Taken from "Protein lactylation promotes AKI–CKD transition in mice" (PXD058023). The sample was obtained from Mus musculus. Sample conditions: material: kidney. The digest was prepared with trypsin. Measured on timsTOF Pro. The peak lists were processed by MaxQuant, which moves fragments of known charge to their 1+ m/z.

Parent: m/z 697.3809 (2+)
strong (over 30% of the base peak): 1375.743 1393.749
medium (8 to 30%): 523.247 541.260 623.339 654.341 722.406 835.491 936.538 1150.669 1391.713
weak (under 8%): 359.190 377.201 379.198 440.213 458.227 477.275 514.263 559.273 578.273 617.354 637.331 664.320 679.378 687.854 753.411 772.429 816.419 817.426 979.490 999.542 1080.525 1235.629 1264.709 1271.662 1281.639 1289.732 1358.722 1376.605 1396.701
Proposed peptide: ENK(hib)TIVFVETK
Estimated probability: 0.90
Alternatives: -
Calculated mass: 1392.7500 Da; Share of listed intensity explained: 70%; Neutral mass: 1392.747 Da; Order taken from the database: F7-V8, E9-K11
Labelled peaks: 359.190 [y3-H2O], 377.201 [y3], 440.213 [b3-H2O], 458.227 [b3], 541.260 [b4-H2O], 559.273 [b4], 623.339 [y5], 654.341 [b5-H2O], 722.406 [y6], 753.411 [b6-H2O], 835.491 [y7], 936.538 [y8], 999.542 [b8-H2O], 1150.669 [y9], 1264.709 [y10], 1393.749 [precursor]